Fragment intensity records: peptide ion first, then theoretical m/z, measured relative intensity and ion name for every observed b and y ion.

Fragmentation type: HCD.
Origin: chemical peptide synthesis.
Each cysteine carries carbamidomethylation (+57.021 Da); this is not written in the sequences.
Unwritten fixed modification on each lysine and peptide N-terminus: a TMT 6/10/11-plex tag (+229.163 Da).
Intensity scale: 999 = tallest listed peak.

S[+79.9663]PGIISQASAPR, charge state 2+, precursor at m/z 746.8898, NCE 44
175.119/879 [y1], 272.172/999 [y2], 343.209/380 [y3], 397.169/779 [b1], 430.241/310 [y4],
501.278/300 [y5], 551.243/160 [b3], 629.337/170 [y6], 664.327/320 [b4], 716.369/470 [y7],
777.411/90 [b5], 829.453/420 [y8], 942.537/110 [y9], 999.558/230 [y10], 1096.611/729 [y11]

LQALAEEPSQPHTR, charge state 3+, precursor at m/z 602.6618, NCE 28
175.119/30 [y1], 255.643/110 [y4 2+], 276.167/50 [y2], 343.254/20 [b1], 363.188/10 [y6 2+],
411.714/749 [y7 2+], 413.226/30 [y3], 471.313/80 [b2], 476.236/30 [y8 2+], 510.278/509 [y4],
540.757/20 [y9 2+], 542.350/430 [b3], 576.276/30 [y10 2+], 638.337/80 [y5], 655.434/539 [b4],
725.369/150 [y6], 726.471/460 [b5], 765.909/20 [b12 2+], 816.433/10 [b13 2+], 822.422/999 [y7],
855.514/440 [b6], 951.464/110 [y8], 984.556/430 [b7], 1080.507/90 [y9], 1151.544/40 [y10],
1168.641/10 [b9], 1296.700/20 [b10]

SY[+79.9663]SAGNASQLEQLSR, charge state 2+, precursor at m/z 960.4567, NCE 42
175.119/999 [y1], 262.151/370 [y2], 317.202/789 [b1], 375.235/300 [y3], 503.294/779 [y4],
560.232/210 [b2], 632.336/220 [y5], 647.264/320 [b3], 718.301/410 [b4], 745.420/200 [y6],
775.323/330 [b5], 873.479/110 [y7], 889.365/579 [b6], 1031.548/200 [y9], 1047.435/70 [b8],
1145.591/80 [y10], 1175.493/130 [b9], 1202.612/240 [y11], 1273.650/130 [y12], 1288.577/30 [b10],
1360.682/170 [y13], 1417.620/70 [b11]

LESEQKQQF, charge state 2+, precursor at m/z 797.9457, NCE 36
166.086/30 [y1], 343.254/559 [b1], 472.297/749 [b2], 559.329/260 [b3], 587.348/509 [b6 2+],
651.377/999 [b7 2+], 688.371/679 [b4], 715.406/939 [b8 2+], 779.461/450 [y4], 816.430/500 [b5],
907.520/400 [y5], 1036.562/270 [y6], 1123.594/699 [y7], 1173.688/90 [b6], 1252.637/639 [y8],
1301.747/70 [b7]

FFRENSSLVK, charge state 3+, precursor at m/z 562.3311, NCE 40
340.708/90 [b3 2+], 376.276/999 [y1], 377.239/240 [b1], 405.229/30 [b4 2+], 462.250/70 [b5 2+],
475.344/769 [y2], 505.766/30 [b6 2+], 524.307/210 [b2], 549.282/210 [b7 2+], 581.343/30 [y8 2+],
588.428/250 [y3], 605.825/160 [b8 2+], 654.877/40 [y9 2+], 655.359/130 [b9 2+], 675.460/230 [y4],
762.492/140 [y5], 809.451/40 [b4], 876.535/90 [y6], 1005.578/40 [y7], 1010.526/30 [b6],
1097.558/80 [b7], 1210.642/80 [b8], 1309.710/40 [b9]

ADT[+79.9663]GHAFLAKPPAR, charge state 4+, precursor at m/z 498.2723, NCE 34
175.119/140 [y1], 301.207/10 [b1], 343.209/20 [y3], 396.168/130 [b5 2+], 399.263/70 [y5 2+],
416.234/170 [b2], 431.687/40 [b6 2+], 434.782/240 [y6 2+], 440.262/200 [y4], 446.273/90 [y10 3+],
465.280/10 [y11 3+], 491.324/410 [y7 2+], 505.221/30 [b7 2+], 517.609/30 [b10 3+], 564.858/969 [y8 2+],
600.377/999 [y9 2+], 668.906/20 [y10 2+], 697.417/10 [y11 2+], 797.519/10 [y5], 868.557/20 [y6]

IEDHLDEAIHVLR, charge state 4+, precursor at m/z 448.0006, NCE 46
175.119/500 [y1], 262.669/166 [y4 2+], 288.203/250 [y2], 343.254/187 [b1], 362.695/270 [b4 2+],
387.271/375 [y3], 419.237/21 [b5 2+], 468.244/42 [b10 3+], 472.297/187 [b2], 476.750/291 [b6 2+],
524.330/208 [y4], 541.272/42 [b7 2+], 587.324/999 [b3], 637.414/42 [y5], 708.452/21 [y6],
724.383/187 [b4], 837.494/21 [y7], 952.494/42 [b6]

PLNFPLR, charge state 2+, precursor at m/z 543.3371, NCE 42
175.119/999 [y1], 288.203/30 [y2], 327.223/40 [b1], 385.256/210 [y3], 440.307/260 [b2],
532.324/130 [y4], 554.350/969 [b3], 646.367/110 [y5], 701.418/579 [b4], 759.451/80 [y6],
798.471/40 [b5]